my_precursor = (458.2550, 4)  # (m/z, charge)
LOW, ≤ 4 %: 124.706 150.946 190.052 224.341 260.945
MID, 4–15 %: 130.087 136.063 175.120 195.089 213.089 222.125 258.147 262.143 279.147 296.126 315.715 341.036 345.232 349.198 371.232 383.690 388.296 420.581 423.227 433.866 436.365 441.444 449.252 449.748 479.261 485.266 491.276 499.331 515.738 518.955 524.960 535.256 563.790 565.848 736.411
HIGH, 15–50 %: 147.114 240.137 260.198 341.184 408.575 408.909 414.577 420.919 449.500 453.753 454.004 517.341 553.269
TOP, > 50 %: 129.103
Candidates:
#1 EKTPDEKKDEIEKIK: 99%
Modifications: none | Formula: C79H136N20O29 | Precursor error: +6.9 ppm | Backbone bonds with an ion: 9 of 14 | Protein match: Large ribosomal subunit protein uL1m (MRPL1, Q9BYD6) | Taxon: Homo sapiens | Precursor neutral mass: 1828.991 Da | Order taken from the database: E1-K2, P4-D5, K7-E10
Assignments: y(1)-H2O at 129.10, y(1)-NH3 at 130.09, y(1) at 147.11, int. PD at 213.09, b(2)-H2O at 240.14, b(2) at 258.15, y(2) at 260.20, y(5)++ at 315.72, b(3)-H2O at 341.18, y(6)-H2O++ at 371.23, y(3) at 388.30, y(10)+++ at 420.58, precursor-H2O++++ at 453.75, precursor-NH3++++ at 454.00, y(12)+++ at 491.28, y(4)-H2O at 499.33, y(4) at 517.34, y(13)+++ at 524.96, b(5)-H2O at 553.27, y(9)++ at 565.85, y(12)++ at 736.41

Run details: The sample was obtained from Homo sapiens. Protease: trypsin. The fragments were produced by HCD.